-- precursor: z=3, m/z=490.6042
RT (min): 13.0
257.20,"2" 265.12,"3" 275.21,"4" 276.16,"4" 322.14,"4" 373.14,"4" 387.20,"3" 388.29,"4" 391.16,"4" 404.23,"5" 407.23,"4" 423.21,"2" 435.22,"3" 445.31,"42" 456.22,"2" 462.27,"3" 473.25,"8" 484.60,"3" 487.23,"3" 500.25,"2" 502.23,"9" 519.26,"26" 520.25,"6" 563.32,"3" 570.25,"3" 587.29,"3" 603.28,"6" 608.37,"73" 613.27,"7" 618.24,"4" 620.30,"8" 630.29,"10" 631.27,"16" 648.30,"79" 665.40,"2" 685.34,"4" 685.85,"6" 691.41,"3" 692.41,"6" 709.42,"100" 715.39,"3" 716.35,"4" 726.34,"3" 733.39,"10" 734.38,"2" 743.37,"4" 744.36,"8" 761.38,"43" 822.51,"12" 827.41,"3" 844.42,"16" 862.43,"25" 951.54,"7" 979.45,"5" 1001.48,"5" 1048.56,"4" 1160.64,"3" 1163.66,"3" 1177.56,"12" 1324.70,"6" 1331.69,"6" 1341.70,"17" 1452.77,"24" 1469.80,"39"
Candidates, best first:
* KFQDEITYGLKK: 0.99
Modified residues: none; Chemical formula: C68H108N16O20; Calculated monoisotopic mass: 1468.7926 Da; Error: -1.2 ppm; Protein: Protein bassoon (Bsn, O88737); Residues: 3412-3423; Species: Mus musculus; Neutral mass: 1468.791 Da
Assigned peaks:
275.21 y2
322.14 TYG internal
373.14 QDE internal
387.20 b3-NH3
388.29 y3
391.16 FQD internal
404.23 b3
423.21 b7-NH3++
435.22 ITYG internal
445.31 y4
462.27 YGLK internal
484.60 parent-H2O+++
502.23 b4-NH3
519.26 b4
608.37 y5
620.30 a5
630.29 b5-H2O
631.27 b5-NH3
648.30 b5
691.41 y6-H2O
709.42 y6
733.39 a6
743.37 b6-H2O
761.38 b6
822.51 y7
844.42 b7-H2O
862.43 b7
951.54 y8
1048.56 y9-H2O
1341.70 y11
1469.80 parent

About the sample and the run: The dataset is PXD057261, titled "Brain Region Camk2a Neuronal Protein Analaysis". Source organism: Mus musculus. Recorded for this sample: extract: BONCAT-labelled protein enrichment (DBCO beads). Proteolytic enzyme: trypsin. The instrument in this experiment was timsTOF Pro.